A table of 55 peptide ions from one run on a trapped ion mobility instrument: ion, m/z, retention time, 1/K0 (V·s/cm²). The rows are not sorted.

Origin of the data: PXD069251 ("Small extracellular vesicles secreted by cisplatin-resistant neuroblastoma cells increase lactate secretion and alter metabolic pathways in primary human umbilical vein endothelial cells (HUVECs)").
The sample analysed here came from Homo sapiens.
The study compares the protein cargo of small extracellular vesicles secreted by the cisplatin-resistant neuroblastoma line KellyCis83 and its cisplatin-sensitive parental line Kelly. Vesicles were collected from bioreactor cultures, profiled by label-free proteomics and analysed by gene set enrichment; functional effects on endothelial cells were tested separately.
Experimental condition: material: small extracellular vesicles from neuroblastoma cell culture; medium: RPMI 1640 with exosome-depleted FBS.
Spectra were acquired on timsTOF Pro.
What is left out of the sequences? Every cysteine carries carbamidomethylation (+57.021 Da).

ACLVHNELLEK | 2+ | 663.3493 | 21.1 min | 0.997
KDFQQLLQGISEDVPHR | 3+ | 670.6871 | 40.2 min | 0.910
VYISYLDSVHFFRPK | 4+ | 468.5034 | 39.1 min | 0.780
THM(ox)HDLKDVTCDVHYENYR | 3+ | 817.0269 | 18.2 min | 1.005
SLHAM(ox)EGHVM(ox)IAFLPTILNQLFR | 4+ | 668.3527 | 57.7 min | 0.942
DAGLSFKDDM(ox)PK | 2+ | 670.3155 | 18.7 min | 0.980
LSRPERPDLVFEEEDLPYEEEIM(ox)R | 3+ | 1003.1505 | 38.5 min | 0.993
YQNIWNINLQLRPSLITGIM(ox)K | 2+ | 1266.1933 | 50.3 min | 1.307
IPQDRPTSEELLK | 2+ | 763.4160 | 19.7 min | 1.012
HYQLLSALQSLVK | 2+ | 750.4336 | 46.6 min | 1.051
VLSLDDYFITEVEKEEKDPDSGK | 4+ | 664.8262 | 44.5 min | 0.902
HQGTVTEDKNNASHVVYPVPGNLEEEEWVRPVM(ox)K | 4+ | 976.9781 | 31.1 min | 1.154
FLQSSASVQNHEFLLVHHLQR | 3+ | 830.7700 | 27.8 min | 1.069
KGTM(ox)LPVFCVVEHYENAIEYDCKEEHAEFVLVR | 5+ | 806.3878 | 49.6 min | 1.008
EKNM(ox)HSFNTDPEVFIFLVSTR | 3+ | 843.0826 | 47.0 min | 0.954
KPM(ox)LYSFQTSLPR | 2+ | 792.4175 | 29.1 min | 1.048
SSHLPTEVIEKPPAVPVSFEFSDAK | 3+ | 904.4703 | 39.9 min | 1.004
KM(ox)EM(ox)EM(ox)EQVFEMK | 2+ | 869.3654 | 19.3 min | 1.075
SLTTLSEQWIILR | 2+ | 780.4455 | 49.7 min | 1.035
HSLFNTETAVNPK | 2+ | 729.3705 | 20.6 min | 1.031
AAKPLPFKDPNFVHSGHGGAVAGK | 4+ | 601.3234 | 18.8 min | 0.910
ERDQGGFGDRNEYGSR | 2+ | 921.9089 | 10.2 min | 1.052
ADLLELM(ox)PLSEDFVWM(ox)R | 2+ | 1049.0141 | 55.5 min | 1.187
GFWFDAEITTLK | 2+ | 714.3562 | 50.0 min | 1.046
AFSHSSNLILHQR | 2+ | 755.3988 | 15.1 min | 1.051
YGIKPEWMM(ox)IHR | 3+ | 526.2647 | 26.9 min | 0.806
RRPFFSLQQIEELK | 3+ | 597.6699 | 36.0 min | 0.880
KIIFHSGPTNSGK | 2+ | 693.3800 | 9.8 min | 0.954
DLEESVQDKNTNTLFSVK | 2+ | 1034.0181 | 32.6 min | 1.190
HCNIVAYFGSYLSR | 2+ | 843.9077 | 42.0 min | 1.072
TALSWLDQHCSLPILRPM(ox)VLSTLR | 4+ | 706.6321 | 48.8 min | 0.983
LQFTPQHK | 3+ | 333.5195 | 12.3 min | 0.680
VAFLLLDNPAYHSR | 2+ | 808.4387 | 38.8 min | 1.096
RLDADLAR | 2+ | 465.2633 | 12.9 min | 0.827
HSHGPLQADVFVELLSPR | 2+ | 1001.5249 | 44.2 min | 1.174
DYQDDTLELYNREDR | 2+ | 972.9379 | 27.6 min | 1.131
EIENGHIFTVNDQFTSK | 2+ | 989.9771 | 30.2 min | 1.134
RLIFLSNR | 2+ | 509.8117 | 23.7 min | 0.849
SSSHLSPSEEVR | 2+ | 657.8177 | 10.7 min | 0.923
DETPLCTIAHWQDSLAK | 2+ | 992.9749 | 44.0 min | 1.184
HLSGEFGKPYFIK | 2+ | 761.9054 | 25.1 min | 1.065
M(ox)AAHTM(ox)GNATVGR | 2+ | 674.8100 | 8.9 min | 0.919
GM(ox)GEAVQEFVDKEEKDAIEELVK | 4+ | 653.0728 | 46.7 min | 0.941
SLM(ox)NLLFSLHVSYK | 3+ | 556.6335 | 45.8 min | 0.824
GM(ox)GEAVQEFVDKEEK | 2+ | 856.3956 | 23.0 min | 1.131
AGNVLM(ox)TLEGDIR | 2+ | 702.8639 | 41.7 min | 0.988
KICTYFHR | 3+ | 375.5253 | 11.8 min | 0.683
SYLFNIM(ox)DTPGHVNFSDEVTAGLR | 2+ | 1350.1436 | 45.8 min | 1.321
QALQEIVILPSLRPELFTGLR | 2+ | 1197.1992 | 54.8 min | 1.286
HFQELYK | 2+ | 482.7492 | 13.6 min | 0.852
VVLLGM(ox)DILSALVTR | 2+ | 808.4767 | 58.2 min | 1.055
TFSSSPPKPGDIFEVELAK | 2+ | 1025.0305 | 39.3 min | 1.189
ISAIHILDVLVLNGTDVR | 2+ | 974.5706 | 54.6 min | 1.188
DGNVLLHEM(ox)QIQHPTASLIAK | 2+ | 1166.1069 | 29.9 min | 1.267
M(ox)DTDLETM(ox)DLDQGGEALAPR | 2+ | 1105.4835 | 31.4 min | 1.176